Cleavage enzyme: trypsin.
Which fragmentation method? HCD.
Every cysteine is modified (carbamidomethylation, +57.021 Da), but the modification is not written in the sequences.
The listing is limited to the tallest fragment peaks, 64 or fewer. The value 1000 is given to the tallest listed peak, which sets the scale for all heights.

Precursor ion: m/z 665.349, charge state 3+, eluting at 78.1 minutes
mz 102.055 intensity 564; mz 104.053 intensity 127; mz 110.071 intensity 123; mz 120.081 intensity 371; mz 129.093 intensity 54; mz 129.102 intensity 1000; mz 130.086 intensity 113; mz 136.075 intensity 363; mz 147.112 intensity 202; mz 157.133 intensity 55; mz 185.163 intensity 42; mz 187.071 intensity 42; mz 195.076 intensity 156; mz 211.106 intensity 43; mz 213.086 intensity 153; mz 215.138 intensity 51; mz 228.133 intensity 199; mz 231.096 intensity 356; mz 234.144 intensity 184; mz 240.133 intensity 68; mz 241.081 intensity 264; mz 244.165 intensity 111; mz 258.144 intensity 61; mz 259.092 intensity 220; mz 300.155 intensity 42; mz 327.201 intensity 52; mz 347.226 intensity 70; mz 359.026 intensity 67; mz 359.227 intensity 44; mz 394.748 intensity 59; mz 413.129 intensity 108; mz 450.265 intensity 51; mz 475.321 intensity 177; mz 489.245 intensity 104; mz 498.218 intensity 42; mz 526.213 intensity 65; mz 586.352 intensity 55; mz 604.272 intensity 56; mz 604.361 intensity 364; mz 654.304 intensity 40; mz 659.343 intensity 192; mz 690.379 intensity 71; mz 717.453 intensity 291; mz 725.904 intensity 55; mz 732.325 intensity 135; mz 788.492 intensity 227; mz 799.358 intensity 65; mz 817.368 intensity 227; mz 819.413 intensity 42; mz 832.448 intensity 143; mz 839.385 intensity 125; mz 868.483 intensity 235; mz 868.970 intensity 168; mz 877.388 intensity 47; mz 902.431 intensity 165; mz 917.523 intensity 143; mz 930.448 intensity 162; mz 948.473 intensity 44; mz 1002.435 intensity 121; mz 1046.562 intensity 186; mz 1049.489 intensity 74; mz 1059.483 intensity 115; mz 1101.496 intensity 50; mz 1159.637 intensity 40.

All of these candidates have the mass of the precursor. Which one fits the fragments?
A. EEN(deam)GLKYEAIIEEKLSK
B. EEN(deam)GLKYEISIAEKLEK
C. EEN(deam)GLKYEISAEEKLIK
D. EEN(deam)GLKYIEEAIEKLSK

D. Matched b and y ions stand at 9 for A, 6 for B, 6 for C and 16 for D.

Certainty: 0.99
Matched peaks:
* 129.102 = y1-H2O
* 102.055 = a1
* 604.361 = y5
* 136.075 = Imm-Y
* 231.096 = a2
* 717.453 = y6
* 241.081 = b2-H2O
* 868.483 = y15(2+)
* 788.492 = y7
* 817.368 = b7-H2O
* 259.092 = b2
* 147.112 = y1
* 659.343 = p-H2O(3+)
* 1046.562 = y9
* 234.144 = y2
* 475.321 = y4
* 930.448 = b8-H2O
* 917.523 = y8
* 1059.483 = b9-H2O
* 130.086 = y1-NH3
* 413.129 = b4-H2O
* 347.226 = y3
* 240.133 = internal EK-H2O
* 526.213 = b5-H2O
* 258.144 = internal EK
* 394.748 = y7(2+)
* 725.904 = y12(2+)
* 586.352 = y5-H2O
* 450.265 = y8-H2O(2+)
* 359.227 = y6(2+)
* 948.473 = b8
* 1159.637 = y10
* 654.304 = b6-H2O